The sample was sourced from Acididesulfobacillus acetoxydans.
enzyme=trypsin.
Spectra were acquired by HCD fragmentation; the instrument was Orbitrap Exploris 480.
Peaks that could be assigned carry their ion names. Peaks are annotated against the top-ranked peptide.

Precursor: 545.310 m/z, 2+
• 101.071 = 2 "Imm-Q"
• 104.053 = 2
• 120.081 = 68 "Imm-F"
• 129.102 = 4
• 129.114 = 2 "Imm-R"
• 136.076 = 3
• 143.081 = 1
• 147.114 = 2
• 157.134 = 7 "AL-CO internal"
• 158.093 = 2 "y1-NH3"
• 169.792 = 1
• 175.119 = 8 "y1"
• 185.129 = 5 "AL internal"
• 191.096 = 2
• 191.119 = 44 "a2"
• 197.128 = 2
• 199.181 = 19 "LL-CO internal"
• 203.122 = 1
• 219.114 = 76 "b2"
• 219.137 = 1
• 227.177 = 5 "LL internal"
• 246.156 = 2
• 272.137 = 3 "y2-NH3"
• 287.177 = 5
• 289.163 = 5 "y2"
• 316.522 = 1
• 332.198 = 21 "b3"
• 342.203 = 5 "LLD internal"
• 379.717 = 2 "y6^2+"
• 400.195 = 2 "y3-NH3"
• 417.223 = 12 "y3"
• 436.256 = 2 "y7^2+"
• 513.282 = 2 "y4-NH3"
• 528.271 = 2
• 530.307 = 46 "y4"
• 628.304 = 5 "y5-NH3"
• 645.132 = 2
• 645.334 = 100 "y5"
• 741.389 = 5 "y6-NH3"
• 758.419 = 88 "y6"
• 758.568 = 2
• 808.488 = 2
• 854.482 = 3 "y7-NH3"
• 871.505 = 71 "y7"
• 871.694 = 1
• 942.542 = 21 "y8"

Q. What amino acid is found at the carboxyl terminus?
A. Arginine, written R.

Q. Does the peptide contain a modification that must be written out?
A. No, nothing to report.

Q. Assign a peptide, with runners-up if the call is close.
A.
* FALLDLQNR, probability 0.99

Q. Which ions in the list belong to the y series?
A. y1, y2, y3, y4, y5, y6, y7 and y8.

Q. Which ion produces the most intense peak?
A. The ion y5 gives the peak at m/z 645.334; it corresponds to the last 5 residues (DLQNR), charge 1+.